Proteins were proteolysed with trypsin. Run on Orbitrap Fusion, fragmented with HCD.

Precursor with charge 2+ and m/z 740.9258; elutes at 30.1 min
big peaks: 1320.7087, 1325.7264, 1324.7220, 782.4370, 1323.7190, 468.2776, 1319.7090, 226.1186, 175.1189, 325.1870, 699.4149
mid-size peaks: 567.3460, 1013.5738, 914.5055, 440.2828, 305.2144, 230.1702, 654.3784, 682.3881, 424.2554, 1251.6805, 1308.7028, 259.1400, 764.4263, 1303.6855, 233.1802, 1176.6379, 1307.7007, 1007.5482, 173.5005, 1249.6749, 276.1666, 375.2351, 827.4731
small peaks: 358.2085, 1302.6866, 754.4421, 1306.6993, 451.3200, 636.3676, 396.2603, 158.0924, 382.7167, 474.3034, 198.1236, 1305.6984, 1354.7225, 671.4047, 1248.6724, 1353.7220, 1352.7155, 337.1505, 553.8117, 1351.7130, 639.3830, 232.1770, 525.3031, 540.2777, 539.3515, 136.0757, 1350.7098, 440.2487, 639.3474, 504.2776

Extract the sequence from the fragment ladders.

The neutral mass is 1479.837 Da for the 2+ precursor at m/z 740.9258.

y fragments, read from the C-terminus, starting with one water and one proton (19.018):
y1 175.1189: +156.1011 = R
y2 276.1666: +101.0477 = T
y3 375.2351: +99.0685 = V
y4 474.3034: +99.0683 = V
y6 699.4149: +225.1115 = a gap that could be P + Q
y7 827.4731: +128.0582 = Q
y8 914.5055: +87.0324 = S
y9 1013.5738: +99.0683 = V
Step from the last y ion to MH+: 467.27 = Y with the terminal +304.21

b series (read from the N-terminus; start 1.007, a proton):
b1 468.2776: +467.2703 = Y with the terminal +304.21
b2 567.3460: +99.0684 = V
b3 654.3784: +87.0324 = S
b4 782.4370: +128.0586 = Q
b6 1007.5482: +225.1112 = a gap that could be P + Q

Result: (tmtpro)-YVSQ{225.1112}VVTR, incomplete where a mass is shown.

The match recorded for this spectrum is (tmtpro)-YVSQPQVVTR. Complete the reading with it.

225.1112 Da is PQ, whose residues add up to 225.111.
Calculated mass 1479.837 Da; observed 1479.837 Da.

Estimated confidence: 99%
Labelled peaks: 175.1189: y1; 276.1666: y2; 375.2351: y3; 474.3034: y4; 699.4149: y6; 827.4731: y7; 914.5055: y8; 1013.5738: y9; 468.2776: b1; 567.3460: b2; 654.3784: b3; 782.4370: b4; 1007.5482: b6; 158.0924: y1-NH3; 259.1400: y2-NH3; 358.2085: y3-NH3; 682.3881: y6-NH3; 636.3676: b3-H2O; 764.4263: b4-H2O; 440.2828: a1; 539.3515: a2; 754.4421: a4; 325.1870: int. PQV; 424.2554: int. PQVV; 525.3031: int. PQVVT; 136.0757: Imm-Y; 305.2144: whole tag